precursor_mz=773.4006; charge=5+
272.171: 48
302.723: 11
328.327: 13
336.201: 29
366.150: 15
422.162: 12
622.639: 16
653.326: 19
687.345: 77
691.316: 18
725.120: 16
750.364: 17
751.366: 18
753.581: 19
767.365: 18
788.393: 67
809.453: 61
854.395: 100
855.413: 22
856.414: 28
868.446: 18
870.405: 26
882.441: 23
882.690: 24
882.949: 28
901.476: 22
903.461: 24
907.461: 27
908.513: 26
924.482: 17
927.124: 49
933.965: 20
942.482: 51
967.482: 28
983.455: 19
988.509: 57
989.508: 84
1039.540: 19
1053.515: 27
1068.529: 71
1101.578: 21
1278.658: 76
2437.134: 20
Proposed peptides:
1) VHVGDEDFVHLRVFQSLPHENKPLTLSNYQTNK isolated at M+1 (90%)
PTMs: none
Cleavages seen: 9 of 32
Taxon: Homo sapiens
Observed mass: 3861.967 Da (M+1 peak)
Order not shown by the fragments: V1-V3, G4-S16, P18-K22, P23-L24, Y29-K33
Annotation:
272.171: 48 <none>
302.723: 11 <none>
328.327: 13 <none>
336.201: 29 <b3>
366.150: 15 <none>
422.162: 12 <none>
622.639: 16 <b16+++>
653.326: 19 <y5>
687.345: 77 <none>
691.316: 18 <none>
725.120: 16 <none>
750.364: 17 <none>
751.366: 18 <none>
753.581: 19 <none>
767.365: 18 <y6>
788.393: 67 <none>
809.453: 61 <none>
854.395: 100 <y7>
855.413: 22 <none>
856.414: 28 <none>
868.446: 18 <none>
870.405: 26 <none>
882.441: 23 <none>
882.690: 24 <none>
882.949: 28 <none>
901.476: 22 <none>
903.461: 24 <none>
907.461: 27 <none>
908.513: 26 <none>
924.482: 17 <none>
927.124: 49 <none>
933.965: 20 <y16-NH3++>
942.482: 51 <y16++>
967.482: 28 <y8>
983.455: 19 <none>
988.509: 57 <none>
989.508: 84 <none>
1039.540: 19 <none>
1053.515: 27 <none>
1068.529: 71 <y9>
1101.578: 21 <none>
1278.658: 76 <y11>
2437.134: 20 <none>

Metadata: Sampled organism(s): Homo sapiens. Sample details: material: urine; method: MStern blot, Q Exactive, 75 min gradient, DDA. Cleaved with trypsin. Fragmentation technique: HCD.